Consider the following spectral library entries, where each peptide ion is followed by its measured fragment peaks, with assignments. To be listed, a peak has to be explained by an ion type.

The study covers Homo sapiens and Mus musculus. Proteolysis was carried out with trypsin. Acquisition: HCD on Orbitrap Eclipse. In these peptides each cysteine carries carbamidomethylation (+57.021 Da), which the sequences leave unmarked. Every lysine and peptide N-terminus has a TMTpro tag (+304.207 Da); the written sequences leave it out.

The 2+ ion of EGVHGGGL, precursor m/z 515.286
167.092 -> I=3 (int. HG-CO)
172.071 -> I=1 (int. GGG)
189.123 -> I=9 (y2)
195.087 -> I=15 (int. HG)
237.134 -> I=2 (int. VH)
252.109 -> I=4 (int. HGG)
285.156 -> I=3 (y4-H2O)
294.156 -> I=3 (int. GVH)
303.166 -> I=1 (y4)
305.214 -> I=6 (whole tag)
309.130 -> I=4 (int. HGGG)
355.201 -> I=1 (b4-H2O++)
364.206 -> I=30 (b4++)
392.717 -> I=19 (b5++)
406.262 -> I=3 (a1)
421.228 -> I=15 (b6++)
434.257 -> I=13 (b1)
440.225 -> I=28 (y5)
449.738 -> I=6 (b7++)
491.278 -> I=62 (b2)
562.351 -> I=49 (a3)
590.346 -> I=100 (b3)
596.314 -> I=3 (y7)
699.409 -> I=3 (a4)
727.405 -> I=4 (b4)
Estimated confidence: firm, 99%